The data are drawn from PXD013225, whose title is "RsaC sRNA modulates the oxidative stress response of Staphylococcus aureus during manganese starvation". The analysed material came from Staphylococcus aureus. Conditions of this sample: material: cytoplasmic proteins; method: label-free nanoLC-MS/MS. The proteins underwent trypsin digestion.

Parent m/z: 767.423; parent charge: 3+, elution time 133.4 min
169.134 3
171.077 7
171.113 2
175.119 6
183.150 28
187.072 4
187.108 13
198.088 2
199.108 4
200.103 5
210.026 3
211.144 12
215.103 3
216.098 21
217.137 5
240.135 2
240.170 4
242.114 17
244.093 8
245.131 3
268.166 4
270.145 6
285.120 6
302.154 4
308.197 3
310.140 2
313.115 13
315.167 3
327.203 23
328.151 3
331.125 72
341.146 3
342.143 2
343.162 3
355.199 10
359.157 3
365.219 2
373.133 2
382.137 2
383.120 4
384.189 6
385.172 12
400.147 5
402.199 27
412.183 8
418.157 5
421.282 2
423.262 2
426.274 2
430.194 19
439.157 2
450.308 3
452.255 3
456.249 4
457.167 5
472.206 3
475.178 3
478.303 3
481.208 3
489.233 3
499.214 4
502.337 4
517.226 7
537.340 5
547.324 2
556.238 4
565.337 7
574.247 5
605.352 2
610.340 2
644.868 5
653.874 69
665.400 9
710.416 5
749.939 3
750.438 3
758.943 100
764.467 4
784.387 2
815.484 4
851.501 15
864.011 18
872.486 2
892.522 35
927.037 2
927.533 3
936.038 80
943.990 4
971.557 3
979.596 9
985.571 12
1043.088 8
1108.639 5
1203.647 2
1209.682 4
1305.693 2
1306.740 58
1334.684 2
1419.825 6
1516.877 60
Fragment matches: [(175.119, "y1 +R"), (502.337, "y4 +TII"), (665.400, "y5 +Y"), (764.467, "y6 +V"), (851.501, "y7 +S"), (979.596, "y8 +K"), (1108.639, "y9 +E"), (1209.682, "y10 +T"), (605.352, "y10^2"), (1306.740, "y11 +P"), (653.874, "y11^2"), (1419.825, "y12 +L"), (710.416, "y12^2"), (1516.877, "y13 +P"), (758.943, "y13^2"), (815.484, "y14^2 +I"), (864.011, "y15^2 +P"), (892.522, "y16^2 +G"), (936.038, "y17^2 +S"), (985.571, "y18^2 +V"), (1043.088, "y19^2 +D"), (216.098, "b3 +SGA"), (331.125, "b4 +D"), (430.194, "b5 +V"), (517.226, "b6 +S"), (574.247, "b7 +G"), (784.387, "b9 +PI"), (644.868, "y11-H2O^2"), (749.939, "y13-H2O^2"), (927.037, "y17-H2O^2"), (927.533, "y17-NH3^2"), (198.088, "b3-H2O"), (313.115, "b4-H2O"), (412.183, "b5-H2O"), (499.214, "b6-H2O"), (556.238, "b7-H2O"), (402.199, "a5"), (489.233, "a6"), (171.113, "internal PT-CO"), (183.150, "internal PI-CO"), (187.072, "internal AD"), (187.108, "internal VS"), (199.108, "internal PT"), (211.144, "internal PI"), (215.103, "internal DV"), (242.114, "internal SGP"), (244.093, "internal GAD"), (268.166, "internal GPI"), (308.197, "internal PIP"), (310.140, "internal PTE-H2O"), (328.151, "internal PTE"), (343.162, "internal GADV"), (355.199, "internal SGPI"), (359.157, "internal DVSG"), (365.219, "internal GPIP"), (421.282, "internal PIPL"), (456.249, "internal PTEK"), (750.438, "y13-H2O^2 isotope")]
Candidate sequences:
1. SGADVSGPIPLPTEKSVYTIIR (prob. 99%)
Formula: C103H170N26O33
Intensity explained: 83%
Backbone bonds with an ion: 17 of 21
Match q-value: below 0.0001
Species: Staphylococcus aureus
Neutral mass: 2299.247 Da